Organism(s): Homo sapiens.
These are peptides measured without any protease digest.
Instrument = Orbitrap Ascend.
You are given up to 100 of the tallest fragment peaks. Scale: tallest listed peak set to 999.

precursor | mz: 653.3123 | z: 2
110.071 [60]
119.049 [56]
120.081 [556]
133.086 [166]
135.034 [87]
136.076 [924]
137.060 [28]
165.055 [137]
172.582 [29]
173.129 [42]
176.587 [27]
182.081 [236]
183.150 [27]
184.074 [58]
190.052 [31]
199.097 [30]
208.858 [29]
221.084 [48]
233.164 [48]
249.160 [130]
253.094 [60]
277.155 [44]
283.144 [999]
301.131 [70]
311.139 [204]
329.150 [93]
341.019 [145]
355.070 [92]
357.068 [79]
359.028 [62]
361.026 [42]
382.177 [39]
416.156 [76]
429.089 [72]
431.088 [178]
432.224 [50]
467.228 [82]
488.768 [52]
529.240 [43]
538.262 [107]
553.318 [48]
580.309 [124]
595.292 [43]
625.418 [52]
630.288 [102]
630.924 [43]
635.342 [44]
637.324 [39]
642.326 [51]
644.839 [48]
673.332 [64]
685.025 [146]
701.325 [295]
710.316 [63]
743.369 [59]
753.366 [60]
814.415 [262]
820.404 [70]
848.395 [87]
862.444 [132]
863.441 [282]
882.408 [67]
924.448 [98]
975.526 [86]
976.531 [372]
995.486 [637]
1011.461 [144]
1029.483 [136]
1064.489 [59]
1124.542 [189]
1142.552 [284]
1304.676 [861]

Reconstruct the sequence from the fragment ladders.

At charge 2+, a precursor m/z of 653.3123 gives a neutral mass of 1304.610 Da.

y ions in order from the C-terminus, measured from water plus a proton (19.018):
y1 182.081: +163.063 = Y
y ion 595.292: +413.211 = an unassigned stretch
y ion 710.316: +115.024 = D
y ion 924.448: +214.132 = a gap that could be L/I + T
y ion 995.486: +71.038 = A
y ion 1142.552: +147.066 = F
Gap from the last y ion to MH+: 163.07 = Y

b ions: N-terminus first, starting mass one proton (1.007):
b2 311.139: +310.132 = a gap that could be F + Y
b3 382.177: +71.038 = A
b ion 848.395: +466.218 = an unassigned stretch
b ion 1011.461: +163.066 = Y
b ion 1124.542: +113.081 = L/I
What remains between the final b ion and the whole peptide (MH+, less water)? 163.06 = Y

Given the precursor mass, the b ion at 848.395 and the y ion at 595.292 break bonds that are 137.06 apart: H

Reading, N- to C-terminus: YFA[214.132]DHYLY (unresolved stretches are given as masses). Any L could be I.

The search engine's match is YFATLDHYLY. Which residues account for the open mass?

214.132 = TL (calculated 214.132)
Total: 1304.608 Da calculated, 1304.610 Da from the precursor.

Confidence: secure
Assignments:
- y1 +Y, 182.081
- y4 +HYL, 595.292
- y5 +D, 710.316
- y7 +TL, 924.448
- y8 +A, 995.486
- y9 +F, 1142.552
- b2 +YF, 311.139
- b3 +A, 382.177
- b7, 848.395
- b8 +Y, 1011.461
- b9 +L, 1124.542
- y2-H2O, 277.155
- a2, 283.144
- a7, 820.404
- int DH, 253.094
- int HY, 301.131
- int DHY, 416.156
- int TLDH, 467.228
- int LDHY, 529.240
- imm. H, 110.071
- imm. F, 120.081
- imm. Y, 136.076